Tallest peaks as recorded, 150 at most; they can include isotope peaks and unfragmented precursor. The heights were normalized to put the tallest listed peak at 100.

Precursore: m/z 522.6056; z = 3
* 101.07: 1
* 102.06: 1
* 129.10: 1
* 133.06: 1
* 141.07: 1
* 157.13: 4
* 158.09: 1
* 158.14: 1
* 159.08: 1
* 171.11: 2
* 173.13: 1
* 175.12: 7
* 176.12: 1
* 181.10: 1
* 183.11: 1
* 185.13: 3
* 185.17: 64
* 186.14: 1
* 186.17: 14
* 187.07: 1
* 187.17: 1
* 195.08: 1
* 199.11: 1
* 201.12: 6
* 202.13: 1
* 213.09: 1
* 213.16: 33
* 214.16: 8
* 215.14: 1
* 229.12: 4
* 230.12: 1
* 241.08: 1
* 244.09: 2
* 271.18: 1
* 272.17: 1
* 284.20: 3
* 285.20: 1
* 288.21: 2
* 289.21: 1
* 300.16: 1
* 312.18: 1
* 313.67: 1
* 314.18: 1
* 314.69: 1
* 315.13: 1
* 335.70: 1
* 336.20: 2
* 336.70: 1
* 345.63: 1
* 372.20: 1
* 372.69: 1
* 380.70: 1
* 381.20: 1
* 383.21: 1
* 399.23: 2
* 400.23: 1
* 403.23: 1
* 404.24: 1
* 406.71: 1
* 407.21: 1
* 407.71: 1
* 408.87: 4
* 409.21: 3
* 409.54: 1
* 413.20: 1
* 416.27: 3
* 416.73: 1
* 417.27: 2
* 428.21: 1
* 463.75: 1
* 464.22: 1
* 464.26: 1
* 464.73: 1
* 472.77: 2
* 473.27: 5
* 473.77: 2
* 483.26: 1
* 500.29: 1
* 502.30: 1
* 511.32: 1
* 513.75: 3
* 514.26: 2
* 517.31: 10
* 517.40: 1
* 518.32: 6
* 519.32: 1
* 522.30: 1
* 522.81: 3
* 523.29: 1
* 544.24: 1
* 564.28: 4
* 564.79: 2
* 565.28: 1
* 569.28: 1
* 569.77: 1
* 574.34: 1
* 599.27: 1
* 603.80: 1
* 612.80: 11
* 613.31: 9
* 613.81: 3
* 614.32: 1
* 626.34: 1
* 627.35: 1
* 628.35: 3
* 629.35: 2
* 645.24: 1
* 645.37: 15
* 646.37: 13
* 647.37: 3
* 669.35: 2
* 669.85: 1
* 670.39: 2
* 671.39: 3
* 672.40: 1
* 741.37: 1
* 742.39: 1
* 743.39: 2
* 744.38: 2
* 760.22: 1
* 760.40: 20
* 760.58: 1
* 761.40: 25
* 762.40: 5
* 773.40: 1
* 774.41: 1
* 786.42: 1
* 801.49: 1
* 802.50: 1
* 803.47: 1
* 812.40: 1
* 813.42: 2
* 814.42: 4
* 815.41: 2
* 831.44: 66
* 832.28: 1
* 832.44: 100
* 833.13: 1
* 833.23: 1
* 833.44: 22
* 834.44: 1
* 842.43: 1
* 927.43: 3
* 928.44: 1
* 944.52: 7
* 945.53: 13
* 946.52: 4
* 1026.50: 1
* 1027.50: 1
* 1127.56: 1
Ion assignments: [(175.12, "y1+"), (312.18, "y2+"), (383.21, "y3+"), (511.32, "y4+"), (626.34, "y5+"), (313.67, "y5++"), (741.37, "y6+"), (812.40, "y7+"), (406.71, "y7++"), (927.43, "y8+"), (464.22, "y8++"), (1026.50, "y9+"), (513.75, "y9++"), (1127.56, "y10+"), (564.28, "y10++"), (612.80, "y11++"), (408.87, "y11+++"), (669.35, "y12++"), (229.12, "b2+"), (158.09, "y1-NH3+"), (603.80, "y11-H2O++"), (102.06, "a1+"), (201.12, "a2+"), (176.12, "y1+ isotope"), (202.13, "a2+ isotope"), (230.12, "b2+ isotope"), (409.21, "y11+++ isotope"), (409.54, "y11+++ 2nd isotope"), (514.26, "y9++ isotope"), (564.79, "y10++ isotope"), (565.28, "y10++ 2nd isotope"), (613.31, "y11++ isotope"), (613.81, "y11++ 2nd isotope"), (669.85, "y12++ isotope"), (1027.50, "y9+ isotope")]
Candidates, best first:
1) EVLPTVDADDKAHR, probability 0.90
Calculated monoisotopic mass: 1564.7845 Da; Share of listed intensity explained: 13%; Cleavages seen: 12 of 13; From protein: Glutaryl-CoA dehydrogenase (Non-decarboxylating) (SAMN02745219_00003, A0A1M6A4N6); Observed mass: 1564.795 Da; Cleavage: one end was not made by the enzyme; Order taken from the database: E1-V2

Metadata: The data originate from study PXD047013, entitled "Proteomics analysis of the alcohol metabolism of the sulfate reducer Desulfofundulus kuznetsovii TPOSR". The specimen is from Desulfofundulus sp. TPOSR. Recorded for this sample: strain: TPOSR (DSM 110707); genome: GCF_011393055.1; material: cells; treatment: methanol (20 mM) as electron donor; time: mid-exponential phase. Proteolysis was carried out with trypsin. Data were collected with HCD fragmentation on Orbitrap Exploris 480.